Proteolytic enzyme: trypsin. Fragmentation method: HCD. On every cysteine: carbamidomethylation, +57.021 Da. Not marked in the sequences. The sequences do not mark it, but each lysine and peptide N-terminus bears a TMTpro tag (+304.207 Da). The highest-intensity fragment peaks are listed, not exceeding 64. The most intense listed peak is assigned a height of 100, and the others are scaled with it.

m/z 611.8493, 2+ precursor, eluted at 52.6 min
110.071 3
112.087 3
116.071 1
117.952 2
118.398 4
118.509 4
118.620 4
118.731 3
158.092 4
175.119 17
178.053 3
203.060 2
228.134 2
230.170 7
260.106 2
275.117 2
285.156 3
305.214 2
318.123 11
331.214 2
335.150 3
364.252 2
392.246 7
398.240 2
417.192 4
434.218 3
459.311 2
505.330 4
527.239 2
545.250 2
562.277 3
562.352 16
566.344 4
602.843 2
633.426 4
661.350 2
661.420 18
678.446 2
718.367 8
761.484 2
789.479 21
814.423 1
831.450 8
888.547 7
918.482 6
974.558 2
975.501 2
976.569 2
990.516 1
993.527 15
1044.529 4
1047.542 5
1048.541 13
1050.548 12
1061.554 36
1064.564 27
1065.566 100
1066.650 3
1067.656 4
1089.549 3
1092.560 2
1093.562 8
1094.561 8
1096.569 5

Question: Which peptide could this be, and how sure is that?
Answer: SLGVQVCR
Assignment confidence: high, 99%
Alternative assignments: none

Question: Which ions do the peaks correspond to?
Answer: 789.479 = b5; 661.420 = b4; 175.119 = y1; 562.352 = b3; 318.123 = y2-NH3; 718.367 = y6; 831.450 = y7; 888.547 = b6; 392.246 = b1; 633.426 = a4; 505.330 = b2; 417.192 = y3-NH3; 158.092 = y1-NH3; 335.150 = y2; 562.277 = y4; 434.218 = y3; 112.087 = imm. R-NH3; 285.156 = int. GVQ; 305.214 = tag ion; 761.484 = a5; 545.250 = y4-NH3; 602.843 = precursor-H2O(2+); 661.350 = y5; 398.240 = int. LGVQ; 364.252 = a1; 814.423 = y7-NH3

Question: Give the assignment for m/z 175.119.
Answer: m/z 175.119 is y1: the last residue (R), charge 1+.

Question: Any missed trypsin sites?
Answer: No site was missed.